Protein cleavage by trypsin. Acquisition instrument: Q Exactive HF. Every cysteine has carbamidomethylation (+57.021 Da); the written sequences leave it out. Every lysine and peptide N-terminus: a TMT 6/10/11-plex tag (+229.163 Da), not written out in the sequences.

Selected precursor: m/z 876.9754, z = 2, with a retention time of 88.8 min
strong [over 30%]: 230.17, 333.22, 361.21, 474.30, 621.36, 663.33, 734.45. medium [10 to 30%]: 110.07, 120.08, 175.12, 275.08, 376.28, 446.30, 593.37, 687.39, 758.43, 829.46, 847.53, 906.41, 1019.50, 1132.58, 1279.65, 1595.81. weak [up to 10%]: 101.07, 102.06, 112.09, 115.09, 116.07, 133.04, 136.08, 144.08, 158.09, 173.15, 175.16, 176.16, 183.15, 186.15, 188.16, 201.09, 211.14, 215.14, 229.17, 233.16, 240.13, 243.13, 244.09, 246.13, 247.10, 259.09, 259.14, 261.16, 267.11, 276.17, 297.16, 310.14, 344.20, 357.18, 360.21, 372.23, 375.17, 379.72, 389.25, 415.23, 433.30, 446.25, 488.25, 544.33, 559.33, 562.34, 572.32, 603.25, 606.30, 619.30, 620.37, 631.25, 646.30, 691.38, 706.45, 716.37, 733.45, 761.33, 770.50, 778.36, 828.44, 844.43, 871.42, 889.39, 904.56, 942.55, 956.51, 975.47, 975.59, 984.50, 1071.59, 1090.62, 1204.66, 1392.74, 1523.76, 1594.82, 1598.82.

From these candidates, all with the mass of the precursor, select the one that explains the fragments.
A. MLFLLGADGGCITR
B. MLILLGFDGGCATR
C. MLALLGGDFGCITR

A = MLFLLGADGGCITR. Number of matched b and y ions: 20 for A, 6 for B and 9 for C.

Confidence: 0.99
Peaks accounted for: y1 175.12, y2 276.17, y3 389.25, y5 606.30, y6 663.33, y7 778.36, y9 906.41, y10 1019.50, y11 1132.58, y12 1279.65, y13 1392.74, b1 361.21, b2 474.30, b3 621.36, b4 734.45, b5 847.53, b6 904.56, b7 975.59, b8 1090.62, b10 1204.66, y1-17 158.09, y2-17 259.14, y3-17 372.23, y6-17 646.30, y7-17 761.33, y9-17 889.39, a1 333.22, a2 446.30, a3 593.37, a4 706.45, internal IT 215.14, internal LF-28 233.16, internal GAD 244.09, internal LF 261.16, internal GGC 275.08, internal LGAD 357.18, imm. R-17 112.09, imm. F 120.08, imm. C(cam) 133.04, tag ion 230.17